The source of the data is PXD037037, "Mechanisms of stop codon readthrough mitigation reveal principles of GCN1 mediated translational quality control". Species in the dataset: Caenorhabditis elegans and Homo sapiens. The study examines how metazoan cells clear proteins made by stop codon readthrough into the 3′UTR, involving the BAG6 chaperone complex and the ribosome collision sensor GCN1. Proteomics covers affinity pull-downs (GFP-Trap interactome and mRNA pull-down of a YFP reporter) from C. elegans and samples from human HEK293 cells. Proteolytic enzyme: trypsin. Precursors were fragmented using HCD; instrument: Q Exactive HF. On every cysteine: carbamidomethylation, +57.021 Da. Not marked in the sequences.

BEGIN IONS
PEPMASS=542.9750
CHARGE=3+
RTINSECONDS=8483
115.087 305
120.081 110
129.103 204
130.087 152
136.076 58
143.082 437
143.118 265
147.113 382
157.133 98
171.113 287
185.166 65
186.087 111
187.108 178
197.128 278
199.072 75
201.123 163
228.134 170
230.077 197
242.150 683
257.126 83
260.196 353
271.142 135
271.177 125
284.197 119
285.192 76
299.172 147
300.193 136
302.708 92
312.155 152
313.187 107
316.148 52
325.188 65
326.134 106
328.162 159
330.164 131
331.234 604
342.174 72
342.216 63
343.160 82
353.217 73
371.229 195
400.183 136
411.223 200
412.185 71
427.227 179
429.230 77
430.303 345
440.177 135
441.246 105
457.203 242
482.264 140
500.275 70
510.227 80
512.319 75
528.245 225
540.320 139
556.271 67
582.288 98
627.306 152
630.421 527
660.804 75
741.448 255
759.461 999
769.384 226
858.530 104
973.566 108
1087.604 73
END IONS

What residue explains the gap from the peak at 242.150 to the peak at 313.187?
The step is 71.037; alanine (A) has residue mass 71.037 and matches it.

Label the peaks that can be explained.
mz,ion
115.087,a2
129.103,y1-H2O
130.087,y1-NH3
143.082,b2
143.118,AV-CO internal
147.113,y1
171.113,AV internal
186.087,AGG internal
201.123,SL internal
228.134,LN internal
230.077,ND internal
242.150,b3
260.196,y2
284.197,LVA internal
285.192,a4
299.172,AVAG internal
300.193,SLV internal
312.155,ESL-H2O internal
313.187,b4
316.148,VES internal
330.164,ESL internal
331.234,y3
343.160,LND internal
371.229,y7-H2O²⁺
400.183,GLND internal
427.227,b6
430.303,y4
630.421,y6
741.448,y7-H2O
759.461,y7
769.384,b9
858.530,y8
973.566,y9
1087.604,y10

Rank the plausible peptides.
AAVAGGLNDVESLVALK (confidence 0.99)

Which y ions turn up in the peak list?
y1, y2, y3, y4, y6, y7, y8, y9 and y10.